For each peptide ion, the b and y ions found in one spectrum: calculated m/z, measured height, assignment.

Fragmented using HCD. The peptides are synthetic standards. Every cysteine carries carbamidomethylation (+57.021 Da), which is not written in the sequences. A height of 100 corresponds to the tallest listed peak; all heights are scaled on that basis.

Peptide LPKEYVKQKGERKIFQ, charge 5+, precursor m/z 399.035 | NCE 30
147.076 100 y1
211.144 5 b2
294.145 33 y2
346.216 4 y5++
421.251 11 y10+++
429.758 3 b7++
434.247 12 b11+++
439.248 18 y7++
454.273 16 y11+++
468.282 3 b4
486.281 10 b12+++
503.296 41 y8++
508.628 18 y12+++
528.979 20 b13+++
535.324 6 y4
551.642 48 y13+++
567.325 45 y9++
594.340 90 y14+++
631.372 44 y10++
680.907 27 y11++
762.438 24 y12++
826.960 22 y13++
877.489 12 y7
1005.584 6 y8
1133.643 4 y9

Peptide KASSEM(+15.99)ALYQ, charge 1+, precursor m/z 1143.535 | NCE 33
147.076 10 y1
200.139 9 b2
287.171 15 b3
310.140 26 y2
374.203 7 b4
423.224 6 y3
494.261 4 y4
503.246 46 b5
641.296 6 y5
650.281 25 b6
721.319 60 b7
834.403 100 b8
997.466 62 b9

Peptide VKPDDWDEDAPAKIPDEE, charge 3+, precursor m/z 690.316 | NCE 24
148.060 29 y1
228.171 16 b2
277.103 4 y2
440.250 1 b4
449.729 100 y8++
485.248 8 y9++
489.183 26 y4
493.217 2 b8++
550.730 17 b9++
586.249 12 b10++
602.267 4 y5
634.775 1 b11++
730.362 5 y6
734.341 6 b13++
741.357 2 b6
790.883 19 b14++
801.399 9 y7
839.410 1 b15++
856.384 3 b7
896.923 7 b16++
898.452 59 y8
921.389 12 y16++
961.444 14 b17++
969.489 4 y9
985.426 4 b8
1084.516 3 y10
1100.453 13 b9
1171.490 24 b10
1339.580 1 b12

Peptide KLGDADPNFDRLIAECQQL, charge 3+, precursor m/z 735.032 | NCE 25
132.102 8 y1
260.160 18 y2
388.219 4 y3
414.235 3 b4
479.735 1 b9++
485.272 1 b5
548.250 10 y4
600.299 16 b6
615.299 5 b11++
671.841 14 b12++
677.292 3 y5
728.383 100 b13++
748.329 6 y6
763.902 64 b14++
811.394 3 b8
828.423 99 b15++
861.413 1 y7
908.438 46 b16++
958.463 4 b9
972.468 52 b17++
1036.497 16 b18++
1037.997 1 y18++
1073.490 2 b10

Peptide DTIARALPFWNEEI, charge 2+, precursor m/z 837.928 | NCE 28
132.102 4 y1
217.082 2 b2
261.145 4 y2
330.166 1 b3
390.187 2 y3
419.743 1 b8++
504.230 4 y4
557.304 5 b5
586.317 3 b10++
628.341 7 b6
643.338 3 b11++
690.309 3 y5
707.859 12 b12++
741.425 100 b7
772.381 2 b13++
838.478 23 b8
934.430 28 y7
985.547 27 b9
1047.515 2 y8
1171.626 25 b10
1285.669 10 b11
1345.690 2 y11
1414.711 10 b12
1543.754 2 b13

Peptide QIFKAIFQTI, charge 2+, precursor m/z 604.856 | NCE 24
132.102 37 y1
233.150 100 y2
242.150 26 b2
361.208 17 y3
488.784 12 b8++
508.277 35 y4
539.308 36 b9++
701.434 17 b6
848.503 16 b7
967.561 46 y8
976.561 40 b8

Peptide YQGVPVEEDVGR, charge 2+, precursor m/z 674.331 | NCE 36
175.119 4 y1
232.140 2 y2
292.129 42 b2
331.209 24 y3
349.151 52 b3
446.236 5 y4
448.219 2 b4
450.725 3 y8++
575.278 6 y5
704.321 7 y6
803.389 4 y7
900.442 100 y8
999.511 2 y9
1056.532 25 y10

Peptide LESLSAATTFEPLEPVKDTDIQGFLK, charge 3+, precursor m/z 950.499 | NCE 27
147.113 4 y1
243.134 62 b2
260.197 6 y2
330.166 48 b3
407.265 3 y3
443.250 6 b4
464.287 6 y4
530.282 8 b5
592.345 6 y5
601.319 7 b6
672.356 8 b7
680.877 17 y12++
705.429 11 y6
745.398 3 y13++
773.404 6 b8
820.456 3 y7
850.467 52 y15++
874.452 3 b9
914.988 15 y16++
921.504 7 y8
988.522 34 y17++
1036.531 6 y9
1039.046 49 y18++
1089.570 90 y19++
1125.089 100 y20++
1160.607 70 y21++
1164.626 6 y10
1204.123 97 y22++
1247.615 1 b12
1260.665 13 y23++
1263.694 3 y11
1304.181 48 y24++
1360.747 24 y12
1368.703 3 y25++
1489.790 3 y13
1699.927 14 y15
1828.969 1 y16

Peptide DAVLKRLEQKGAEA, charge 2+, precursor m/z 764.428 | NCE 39
187.071 100 b2
219.098 4 y2
286.140 74 b3
399.224 9 b4
463.277 4 b8++
475.251 19 y5
527.319 12 b5
591.354 12 b10++
603.310 4 y6
619.864 21 b11++
621.862 4 y11++
655.383 33 b12++
671.396 3 y12++
683.420 23 b6
706.915 3 y13++
719.904 6 b13++
796.504 6 b7
925.547 33 b8
1001.537 11 y9
1053.605 23 b9
1129.632 14 y10
1181.700 11 b10
1238.722 3 b11
1242.716 15 y11

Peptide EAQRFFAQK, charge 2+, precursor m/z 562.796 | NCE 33
147.113 58 y1
201.087 5 b2
275.171 14 y2
316.661 2 b5++
329.146 2 b3
346.208 22 y3
390.195 5 b6++
425.714 5 b7++
462.756 6 y7++
485.247 22 b4
493.277 7 y4
498.275 16 y8++
632.315 23 b5
640.345 8 y5
779.383 50 b6
796.446 9 y6
850.421 100 b7
924.505 10 y7
978.479 54 b8

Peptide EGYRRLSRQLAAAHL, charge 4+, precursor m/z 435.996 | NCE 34
132.102 30 y1
269.161 22 y2
331.672 5 b5++
340.198 10 y3
382.876 3 b9+++
411.235 16 y4
412.583 1 y11+++
420.570 5 b10+++
444.249 20 b11+++
467.928 77 b12+++
482.272 100 y5
483.778 2 y9++
491.608 97 b13+++
509.781 8 b8++
537.294 11 b14+++
595.356 2 y6
630.352 6 b10++
665.871 13 b11++
701.389 46 b12++
723.415 27 y7
736.908 32 b13++